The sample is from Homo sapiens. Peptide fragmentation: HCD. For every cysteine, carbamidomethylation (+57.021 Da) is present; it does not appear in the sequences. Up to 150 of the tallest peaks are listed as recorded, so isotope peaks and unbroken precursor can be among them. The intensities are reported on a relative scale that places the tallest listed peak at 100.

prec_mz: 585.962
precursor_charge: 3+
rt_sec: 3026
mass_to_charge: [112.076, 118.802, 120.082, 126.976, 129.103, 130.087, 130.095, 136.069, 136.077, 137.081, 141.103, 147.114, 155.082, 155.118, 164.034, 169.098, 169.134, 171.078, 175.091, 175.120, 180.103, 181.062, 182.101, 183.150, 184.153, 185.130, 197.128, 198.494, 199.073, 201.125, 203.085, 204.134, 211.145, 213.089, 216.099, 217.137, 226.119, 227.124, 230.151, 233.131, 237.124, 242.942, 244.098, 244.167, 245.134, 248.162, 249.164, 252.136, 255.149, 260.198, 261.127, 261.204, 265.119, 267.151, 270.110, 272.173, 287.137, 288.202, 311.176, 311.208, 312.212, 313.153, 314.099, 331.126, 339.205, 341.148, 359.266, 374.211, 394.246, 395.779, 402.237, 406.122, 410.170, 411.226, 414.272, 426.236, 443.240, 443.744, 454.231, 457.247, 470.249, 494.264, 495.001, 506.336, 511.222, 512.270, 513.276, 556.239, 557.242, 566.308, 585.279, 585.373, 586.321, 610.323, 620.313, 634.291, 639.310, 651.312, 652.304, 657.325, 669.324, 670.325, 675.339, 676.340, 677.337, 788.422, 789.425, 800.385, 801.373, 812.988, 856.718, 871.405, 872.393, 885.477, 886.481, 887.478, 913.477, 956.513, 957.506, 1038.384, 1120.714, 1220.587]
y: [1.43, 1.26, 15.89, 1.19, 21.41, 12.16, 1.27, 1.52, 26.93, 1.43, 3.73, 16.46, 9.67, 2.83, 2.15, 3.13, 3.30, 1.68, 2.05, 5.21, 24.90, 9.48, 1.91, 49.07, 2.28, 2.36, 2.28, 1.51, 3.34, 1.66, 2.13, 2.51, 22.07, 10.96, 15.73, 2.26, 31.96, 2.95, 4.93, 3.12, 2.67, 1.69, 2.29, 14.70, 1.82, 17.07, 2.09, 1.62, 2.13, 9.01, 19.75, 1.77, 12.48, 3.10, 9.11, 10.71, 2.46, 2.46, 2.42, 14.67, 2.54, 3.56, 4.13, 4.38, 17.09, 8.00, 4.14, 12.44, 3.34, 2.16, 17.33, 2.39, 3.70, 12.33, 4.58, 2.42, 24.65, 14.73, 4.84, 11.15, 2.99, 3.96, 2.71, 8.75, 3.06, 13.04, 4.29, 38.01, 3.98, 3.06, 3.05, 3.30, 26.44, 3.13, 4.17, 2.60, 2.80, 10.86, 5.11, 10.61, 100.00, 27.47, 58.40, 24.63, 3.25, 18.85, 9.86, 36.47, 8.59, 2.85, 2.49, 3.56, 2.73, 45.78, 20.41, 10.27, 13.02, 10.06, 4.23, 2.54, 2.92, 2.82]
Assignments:
* 129.103 = y1-H2O
* 130.087 = y1-NH3
* 136.077 = Imm-Y
* 137.081 = Imm-Y iso1
* 141.103 = internal-AP-CO
* 147.114 = y1
* 155.082 = internal-PG
* 169.098 = internal-AP
* 175.091 = internal-MA-CO
* 183.150 = internal-PI-CO
* 184.153 = internal-PI-CO iso1
* 185.130 = internal-AL
* 199.073 = b2-NH3
* 203.085 = internal-MA
* 211.145 = internal-PI
* 213.089 = internal-DP
* 216.099 = b2
* 217.137 = internal-LM-CO
* 226.119 = internal-PGA
* 227.124 = internal-PGA iso1
* 230.151 = y2-H2O
* 237.124 = internal-YT-CO
* 245.134 = internal-LM
* 248.162 = y2
* 249.164 = y2 iso1
* 265.119 = internal-YT
* 270.110 = internal-DPG
* 314.099 = b3-NH3
* 331.126 = b3
* 339.205 = internal-PGAL
* 341.148 = internal-QDP
* 374.211 = internal-PIY
* 410.170 = b4-H2O
* 411.226 = y3
* 443.240 = y7++
* 443.744 = y7++ iso1
* 470.249 = y8-NH3++
* 494.264 = y4-H2O
* 512.270 = y4
* 513.276 = y4 iso1
* 556.239 = b6
* 557.242 = b6 iso1
* 651.312 = b7-H2O
* 657.325 = y5-H2O
* 669.324 = b7
* 670.325 = b7 iso1
* 675.339 = y5
* 676.340 = y5 iso1
* 677.337 = y5 iso2
* 788.422 = y6
* 789.425 = y6 iso1
* 871.405 = b9
* 885.477 = y7
* 886.481 = y7 iso1
* 887.478 = y7 iso2
* 956.513 = y8
Matches:
  SQDPGALMAPIYTYTK, 0.99
Modified residues: none; Formula: C79H122N18O25S; Taxon: Homo sapiens